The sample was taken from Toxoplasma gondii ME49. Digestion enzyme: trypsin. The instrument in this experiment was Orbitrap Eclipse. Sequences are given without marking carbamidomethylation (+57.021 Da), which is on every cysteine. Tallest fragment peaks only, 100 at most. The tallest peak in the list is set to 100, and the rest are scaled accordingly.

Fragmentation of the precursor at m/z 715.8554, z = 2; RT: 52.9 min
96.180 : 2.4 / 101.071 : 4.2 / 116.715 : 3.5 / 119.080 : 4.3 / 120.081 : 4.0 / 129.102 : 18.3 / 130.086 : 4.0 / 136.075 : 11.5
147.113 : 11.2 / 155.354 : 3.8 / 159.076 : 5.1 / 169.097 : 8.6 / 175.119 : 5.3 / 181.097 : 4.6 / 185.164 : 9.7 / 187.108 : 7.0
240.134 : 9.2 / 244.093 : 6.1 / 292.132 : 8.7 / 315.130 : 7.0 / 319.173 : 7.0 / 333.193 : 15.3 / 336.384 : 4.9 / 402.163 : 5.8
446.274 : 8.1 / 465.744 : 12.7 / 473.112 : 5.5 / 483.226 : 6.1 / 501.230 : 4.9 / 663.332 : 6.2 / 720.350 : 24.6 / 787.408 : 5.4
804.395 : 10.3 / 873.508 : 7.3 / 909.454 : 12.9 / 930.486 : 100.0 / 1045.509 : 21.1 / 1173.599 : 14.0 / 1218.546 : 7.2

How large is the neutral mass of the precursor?
Mass (neutral) 1429.696 Da, computed as (m/z − 1.00728) × 2.

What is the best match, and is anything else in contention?
VSAQDPLGACISGR
Match probability: 99%

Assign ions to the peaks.
101.071 immonium Q | 159.076 SA internal | 169.097 b2-H2O | 175.119 y1 | 187.108 b2 | 240.134 b3-H2O | 244.093 QD internal | 315.130 AQD internal | 319.173 y3 | 402.163 SAQD internal | 465.744 y9++ | 483.226 b5-H2O | 501.230 b5 | 663.332 y6 | 720.350 y7 | 930.486 y9 | 1045.509 y10